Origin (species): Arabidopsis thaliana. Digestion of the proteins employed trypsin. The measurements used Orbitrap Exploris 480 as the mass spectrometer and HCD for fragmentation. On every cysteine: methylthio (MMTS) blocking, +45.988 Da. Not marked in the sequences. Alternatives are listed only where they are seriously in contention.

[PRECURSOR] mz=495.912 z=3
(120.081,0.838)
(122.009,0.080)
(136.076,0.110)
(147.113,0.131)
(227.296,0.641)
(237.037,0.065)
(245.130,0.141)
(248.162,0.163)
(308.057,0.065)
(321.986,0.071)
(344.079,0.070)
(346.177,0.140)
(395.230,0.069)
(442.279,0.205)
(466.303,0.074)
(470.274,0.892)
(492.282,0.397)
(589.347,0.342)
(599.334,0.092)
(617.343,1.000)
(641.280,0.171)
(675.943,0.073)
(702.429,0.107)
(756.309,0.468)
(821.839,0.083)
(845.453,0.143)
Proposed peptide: RLAEFLDCPFTK 99%
Matched intensity: 78% | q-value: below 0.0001 | Neutral mass: 1484.714 Da | Order not fixed by the main ion series: R1-E4
Peak labels:
- 120.081: F immonium
- 147.113: y(1)
- 245.130: PF internal
- 248.162: y(2)
- 346.177: PFT internal
- 395.230: y(3)
- 442.279: a(4)
- 470.274: b(4)
- 492.282: y(4)
- 589.347: a(5)
- 599.334: b(5)-H2O
- 617.343: b(5)
- 641.280: y(5)
- 756.309: y(6)
- 845.453: b(7)